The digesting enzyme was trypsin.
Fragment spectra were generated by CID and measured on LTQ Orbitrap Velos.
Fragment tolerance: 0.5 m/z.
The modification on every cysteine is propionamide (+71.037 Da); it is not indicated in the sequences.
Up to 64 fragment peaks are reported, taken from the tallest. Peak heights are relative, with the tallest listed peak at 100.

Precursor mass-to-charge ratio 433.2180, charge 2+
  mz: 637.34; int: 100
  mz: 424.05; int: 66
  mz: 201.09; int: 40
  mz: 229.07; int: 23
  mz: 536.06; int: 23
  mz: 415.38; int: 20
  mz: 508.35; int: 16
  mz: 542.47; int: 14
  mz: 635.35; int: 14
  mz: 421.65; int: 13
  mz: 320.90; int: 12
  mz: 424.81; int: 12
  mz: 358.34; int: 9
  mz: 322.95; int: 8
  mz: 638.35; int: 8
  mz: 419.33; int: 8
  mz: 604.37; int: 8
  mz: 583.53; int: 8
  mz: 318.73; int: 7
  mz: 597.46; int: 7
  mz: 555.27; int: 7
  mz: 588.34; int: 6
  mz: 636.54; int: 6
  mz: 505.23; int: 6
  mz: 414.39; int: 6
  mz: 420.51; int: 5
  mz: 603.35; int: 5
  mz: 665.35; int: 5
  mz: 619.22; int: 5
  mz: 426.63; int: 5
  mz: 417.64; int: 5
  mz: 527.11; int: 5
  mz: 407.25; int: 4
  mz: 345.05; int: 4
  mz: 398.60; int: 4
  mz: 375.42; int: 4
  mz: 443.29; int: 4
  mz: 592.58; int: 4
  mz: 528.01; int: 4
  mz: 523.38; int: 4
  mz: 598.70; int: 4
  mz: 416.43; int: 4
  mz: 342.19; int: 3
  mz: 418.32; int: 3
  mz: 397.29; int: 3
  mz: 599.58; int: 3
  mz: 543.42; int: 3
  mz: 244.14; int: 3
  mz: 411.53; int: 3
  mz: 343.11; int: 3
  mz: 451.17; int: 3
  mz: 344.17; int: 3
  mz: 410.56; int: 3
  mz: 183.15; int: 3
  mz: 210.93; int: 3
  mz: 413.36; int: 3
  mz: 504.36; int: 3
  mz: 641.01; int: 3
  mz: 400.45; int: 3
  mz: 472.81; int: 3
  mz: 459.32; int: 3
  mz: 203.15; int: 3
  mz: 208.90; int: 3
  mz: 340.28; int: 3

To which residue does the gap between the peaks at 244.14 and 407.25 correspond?
The gap is 163.11, which matches tyrosine (Y), residue mass 163.06.

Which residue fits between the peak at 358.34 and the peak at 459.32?
The difference is 100.98, which corresponds to threonine (T), residue mass 101.05.

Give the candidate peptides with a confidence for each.
DIETYPK
Chance of being right: 0.95
Close rivals: none in contention

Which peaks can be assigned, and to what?
a2 = 201.09; b2 = 229.07; y2 = 244.14; b3-H2O = 340.28; b3 = 358.34; y3 = 407.25; precursor-H2O++ = 424.05; b4 = 459.32; y4 = 508.35; b5-H2O = 604.37; y5 = 637.34; y5 isotope = 638.35

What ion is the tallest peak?
mz=637.34; ion=y5; description=the last 5 residues (ETYPK), charge 1+